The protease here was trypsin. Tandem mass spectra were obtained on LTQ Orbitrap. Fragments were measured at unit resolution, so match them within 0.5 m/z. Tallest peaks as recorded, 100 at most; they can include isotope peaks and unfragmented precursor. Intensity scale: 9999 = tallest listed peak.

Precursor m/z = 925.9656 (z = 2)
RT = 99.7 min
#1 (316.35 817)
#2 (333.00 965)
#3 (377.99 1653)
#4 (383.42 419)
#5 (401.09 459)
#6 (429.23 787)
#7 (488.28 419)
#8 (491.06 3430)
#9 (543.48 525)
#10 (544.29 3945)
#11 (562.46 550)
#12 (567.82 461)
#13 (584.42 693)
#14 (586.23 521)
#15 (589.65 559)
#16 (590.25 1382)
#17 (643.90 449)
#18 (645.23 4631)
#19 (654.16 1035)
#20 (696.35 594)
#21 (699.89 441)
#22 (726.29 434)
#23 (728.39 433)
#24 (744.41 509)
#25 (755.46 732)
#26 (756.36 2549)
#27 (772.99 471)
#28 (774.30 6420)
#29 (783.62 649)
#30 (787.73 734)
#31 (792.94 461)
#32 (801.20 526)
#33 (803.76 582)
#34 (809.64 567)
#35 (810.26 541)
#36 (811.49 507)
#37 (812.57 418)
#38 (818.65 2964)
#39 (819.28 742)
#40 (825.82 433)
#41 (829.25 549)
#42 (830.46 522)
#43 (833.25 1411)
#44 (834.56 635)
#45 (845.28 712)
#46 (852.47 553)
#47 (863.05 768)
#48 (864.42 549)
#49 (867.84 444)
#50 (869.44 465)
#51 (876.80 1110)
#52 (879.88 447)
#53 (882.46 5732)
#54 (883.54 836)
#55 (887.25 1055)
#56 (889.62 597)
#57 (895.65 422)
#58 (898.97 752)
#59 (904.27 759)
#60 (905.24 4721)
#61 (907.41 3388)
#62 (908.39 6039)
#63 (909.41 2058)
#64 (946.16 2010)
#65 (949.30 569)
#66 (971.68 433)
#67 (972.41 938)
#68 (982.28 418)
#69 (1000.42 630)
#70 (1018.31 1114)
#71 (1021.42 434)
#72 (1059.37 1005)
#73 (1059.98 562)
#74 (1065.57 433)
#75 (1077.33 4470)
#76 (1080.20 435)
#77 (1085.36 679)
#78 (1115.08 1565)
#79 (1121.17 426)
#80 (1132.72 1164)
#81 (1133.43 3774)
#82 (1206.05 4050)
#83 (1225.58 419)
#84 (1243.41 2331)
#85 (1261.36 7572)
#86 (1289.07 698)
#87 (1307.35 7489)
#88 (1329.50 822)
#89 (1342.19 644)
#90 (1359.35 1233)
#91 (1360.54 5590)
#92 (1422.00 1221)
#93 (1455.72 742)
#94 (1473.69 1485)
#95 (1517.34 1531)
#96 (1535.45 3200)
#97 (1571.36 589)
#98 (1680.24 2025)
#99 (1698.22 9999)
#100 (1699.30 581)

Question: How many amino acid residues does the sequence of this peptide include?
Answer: Residue count: 15.

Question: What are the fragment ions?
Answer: 429.23 y3 | 544.29 y4 | 645.23 y5 | 774.30 y6 | 905.24 y7 | 1018.31 y8 | 1133.43 y9 | 1261.36 y10 | 1360.54 y11 | 1473.69 y12 | 818.65 y13(2+) | 377.99 b3 | 491.06 b4 | 590.25 b5 | 833.25 b7 | 946.16 b8 | 1077.33 b9 | 1307.35 b11 | 1535.45 b13 | 756.36 y6-H2O | 887.25 y7-H2O | 1000.42 y8-H2O | 1243.41 y10-H2O | 1455.72 y12-H2O | 1059.37 b9-H2O

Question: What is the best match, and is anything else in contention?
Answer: {"DVYIVQDLMETDLYK(+6.02)": "high"}

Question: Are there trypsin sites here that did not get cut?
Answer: None present.

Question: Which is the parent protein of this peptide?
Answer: Mitogen-activated protein kinase 1 (Mapk1, P63085), residues 98 to 112; number of other genes with the same peptide: 2.